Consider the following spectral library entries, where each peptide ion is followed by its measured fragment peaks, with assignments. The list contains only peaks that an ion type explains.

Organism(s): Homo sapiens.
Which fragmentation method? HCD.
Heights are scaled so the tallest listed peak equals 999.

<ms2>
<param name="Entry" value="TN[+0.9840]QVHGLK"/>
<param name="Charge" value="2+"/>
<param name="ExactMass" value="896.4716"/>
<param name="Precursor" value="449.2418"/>
<peak_list>
<Peak mz="110.072" intensity="210" label="Imm-H"/>
<Peak mz="129.102" intensity="366" label="y1-18"/>
<Peak mz="130.086" intensity="287" label="y1-17"/>
<Peak mz="147.113" intensity="479" label="y1"/>
<Peak mz="195.088" intensity="196" label="internal HG"/>
<Peak mz="199.072" intensity="182" label="b2-18"/>
<Peak mz="216.098" intensity="307" label="internal N[+0.9840]Q-28"/>
<Peak mz="217.082" intensity="217" label="b2"/>
<Peak mz="237.135" intensity="111" label="internal VH"/>
<Peak mz="244.093" intensity="218" label="internal N[+0.9840]Q"/>
<Peak mz="260.197" intensity="113" label="y2"/>
<Peak mz="294.156" intensity="124" label="internal VHG"/>
<Peak mz="308.172" intensity="166" label="internal HGL"/>
<Peak mz="317.218" intensity="845" label="y3"/>
<Peak mz="327.130" intensity="153" label="b3-18"/>
<Peak mz="332.694" intensity="511" label="y6-17^2+"/>
<Peak mz="341.206" intensity="208" label="y6^2+"/>
<Peak mz="345.140" intensity="220" label="b3"/>
<Peak mz="390.210" intensity="147" label="y7-17^2+"/>
<Peak mz="398.720" intensity="797" label="y7^2+"/>
<Peak mz="407.240" intensity="118" label="internal VHGL"/>
<Peak mz="436.267" intensity="128" label="y4-18"/>
<Peak mz="440.238" intensity="505" label="p-18^2+"/>
<Peak mz="454.277" intensity="966" label="y4"/>
<Peak mz="553.347" intensity="999" label="y5"/>
<Peak mz="664.380" intensity="371" label="y6-17"/>
<Peak mz="681.404" intensity="649" label="y6"/>
<Peak mz="796.432" intensity="676" label="y7"/>
</peak_list>
</ms2>
Match probability: 99%

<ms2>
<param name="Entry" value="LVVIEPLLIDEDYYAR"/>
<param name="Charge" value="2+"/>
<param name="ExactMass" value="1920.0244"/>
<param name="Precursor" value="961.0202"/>
<peak_list>
<Peak mz="175.119" intensity="23" label="y1"/>
<Peak mz="183.149" intensity="29" label="internal PL-28"/>
<Peak mz="185.165" intensity="199" label="a2"/>
<Peak mz="211.144" intensity="41" label="internal PL"/>
<Peak mz="213.160" intensity="419" label="b2"/>
<Peak mz="243.133" intensity="38" label="internal IE"/>
<Peak mz="312.228" intensity="333" label="b3"/>
<Peak mz="324.226" intensity="25" label="internal PLL"/>
<Peak mz="342.203" intensity="118" label="internal VIE"/>
<Peak mz="425.313" intensity="42" label="b4"/>
<Peak mz="441.270" intensity="84" label="internal VVIE"/>
<Peak mz="455.285" intensity="22" label="internal LLID"/>
<Peak mz="572.284" intensity="80" label="y4"/>
<Peak mz="684.338" intensity="129" label="y11^2+"/>
<Peak mz="816.353" intensity="106" label="y6"/>
<Peak mz="931.374" intensity="135" label="y7"/>
<Peak mz="1044.465" intensity="167" label="y8"/>
<Peak mz="1157.560" intensity="66" label="y9"/>
<Peak mz="1270.638" intensity="38" label="y10"/>
<Peak mz="1367.683" intensity="999" label="y11"/>
<Peak mz="1478.732" intensity="38" label="y12-18"/>
<Peak mz="1496.724" intensity="182" label="y12"/>
<Peak mz="1708.884" intensity="38" label="y14"/>
</peak_list>
</ms2>
Match probability: 99%

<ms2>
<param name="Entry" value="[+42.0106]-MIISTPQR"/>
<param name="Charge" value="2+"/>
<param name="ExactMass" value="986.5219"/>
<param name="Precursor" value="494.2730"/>
<peak_list>
<Peak mz="146.065" intensity="34" label="a1"/>
<Peak mz="174.061" intensity="45" label="b1"/>
<Peak mz="175.122" intensity="77" label="y1"/>
<Peak mz="199.184" intensity="163" label="internal II-28"/>
<Peak mz="226.122" intensity="36" label="internal PQ"/>
<Peak mz="227.178" intensity="46" label="internal II"/>
<Peak mz="287.146" intensity="327" label="b2"/>
<Peak mz="383.208" intensity="154" label="y3-17"/>
<Peak mz="400.235" intensity="173" label="y3"/>
<Peak mz="501.285" intensity="232" label="y4"/>
<Peak mz="588.318" intensity="999" label="y5"/>
<Peak mz="701.404" intensity="677" label="y6"/>
<Peak mz="814.488" intensity="88" label="y7"/>
</peak_list>
</ms2>
Match probability: 99%

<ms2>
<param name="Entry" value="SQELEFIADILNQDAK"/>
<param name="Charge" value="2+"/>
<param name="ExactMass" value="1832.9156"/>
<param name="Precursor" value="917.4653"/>
<peak_list>
<Peak mz="147.113" intensity="44" label="y1"/>
<Peak mz="199.071" intensity="61" label="b2-17"/>
<Peak mz="215.139" intensity="38" label="internal EL-28"/>
<Peak mz="216.098" intensity="671" label="b2"/>
<Peak mz="243.134" intensity="83" label="internal EL"/>
<Peak mz="300.156" intensity="37" label="internal IAD"/>
<Peak mz="317.148" intensity="40" label="a3"/>
<Peak mz="328.115" intensity="88" label="b3-17"/>
<Peak mz="333.178" intensity="60" label="y3"/>
<Peak mz="345.141" intensity="744" label="b3"/>
<Peak mz="354.167" intensity="41" label="internal ELE-18"/>
<Peak mz="371.193" intensity="55" label="internal QEL"/>
<Peak mz="372.177" intensity="64" label="internal ELE"/>
<Peak mz="390.202" intensity="47" label="internal LEF"/>
<Peak mz="440.211" intensity="59" label="b4-18"/>
<Peak mz="441.199" intensity="47" label="b4-17"/>
<Peak mz="458.225" intensity="230" label="b4"/>
<Peak mz="461.239" intensity="72" label="y4"/>
<Peak mz="519.246" intensity="55" label="internal ELEF"/>
<Peak mz="569.253" intensity="52" label="b5-18"/>
<Peak mz="575.278" intensity="352" label="y5"/>
<Peak mz="587.267" intensity="85" label="b5"/>
<Peak mz="688.362" intensity="308" label="y6"/>
<Peak mz="734.336" intensity="141" label="b6"/>
<Peak mz="801.446" intensity="269" label="y7"/>
<Peak mz="987.512" intensity="999" label="y9"/>
<Peak mz="1100.593" intensity="560" label="y10"/>
<Peak mz="1247.666" intensity="621" label="y11"/>
<Peak mz="1376.701" intensity="475" label="y12"/>
<Peak mz="1489.785" intensity="186" label="y13"/>
<Peak mz="1618.842" intensity="147" label="y14"/>
</peak_list>
</ms2>
Match probability: 99%